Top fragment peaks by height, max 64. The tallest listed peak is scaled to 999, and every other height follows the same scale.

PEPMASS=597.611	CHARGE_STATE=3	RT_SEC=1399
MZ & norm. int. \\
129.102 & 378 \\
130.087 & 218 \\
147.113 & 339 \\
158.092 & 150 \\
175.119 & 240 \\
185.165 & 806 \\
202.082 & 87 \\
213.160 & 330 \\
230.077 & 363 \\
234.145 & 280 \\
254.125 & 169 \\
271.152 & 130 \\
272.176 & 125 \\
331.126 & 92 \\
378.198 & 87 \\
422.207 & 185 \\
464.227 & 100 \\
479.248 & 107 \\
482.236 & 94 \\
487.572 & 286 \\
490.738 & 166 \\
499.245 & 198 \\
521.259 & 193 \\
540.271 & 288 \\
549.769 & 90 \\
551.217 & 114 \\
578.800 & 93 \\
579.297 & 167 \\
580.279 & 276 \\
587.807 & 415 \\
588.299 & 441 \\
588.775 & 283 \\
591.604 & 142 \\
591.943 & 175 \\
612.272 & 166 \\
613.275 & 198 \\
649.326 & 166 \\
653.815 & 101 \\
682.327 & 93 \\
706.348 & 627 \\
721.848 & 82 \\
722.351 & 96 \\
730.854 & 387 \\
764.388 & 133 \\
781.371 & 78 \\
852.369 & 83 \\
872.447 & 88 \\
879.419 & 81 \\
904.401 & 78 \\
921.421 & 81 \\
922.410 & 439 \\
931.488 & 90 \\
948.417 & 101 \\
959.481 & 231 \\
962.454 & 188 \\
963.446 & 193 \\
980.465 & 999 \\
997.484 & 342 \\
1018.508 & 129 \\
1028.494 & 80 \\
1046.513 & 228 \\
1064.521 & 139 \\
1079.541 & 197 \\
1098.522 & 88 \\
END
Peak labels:
ion	m/z
y8	706.348
y16^2+	730.854
b2	230.077
y11	997.484
y16^3+	487.572
y1	175.119
y11^2+	499.245
y9^2+	422.207
p-18^3+ 13C	591.943
y7	649.326
y1-17	158.092
p-18^3+	591.604
b10	948.417
y14^2+	653.815
internal PGHAT	464.227
y16-18^2+ 13C	722.351
y15^2+	682.327
b3	331.126
y12^2+	549.769
y12	1098.522
a2	202.082
y16-18^2+	721.848
y17^2+	781.371
Interpretation: [+57.0215]-GDTPGHATPGHGGATSSAR - fair, 65%; GD[+57.0215]TPGHATPGHGGATSSAR - speculative, 5%
The peaks do not settle the modification site.

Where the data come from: Species of origin: Homo sapiens. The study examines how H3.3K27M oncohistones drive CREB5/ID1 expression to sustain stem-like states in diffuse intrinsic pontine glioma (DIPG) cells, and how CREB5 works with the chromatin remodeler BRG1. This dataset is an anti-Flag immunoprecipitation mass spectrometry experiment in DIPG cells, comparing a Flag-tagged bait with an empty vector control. Sample conditions: material: cells; extract: anti-Flag immunoprecipitation. Enzyme: trypsin. Fragmentation: HCD; instrument: Q Exactive HF.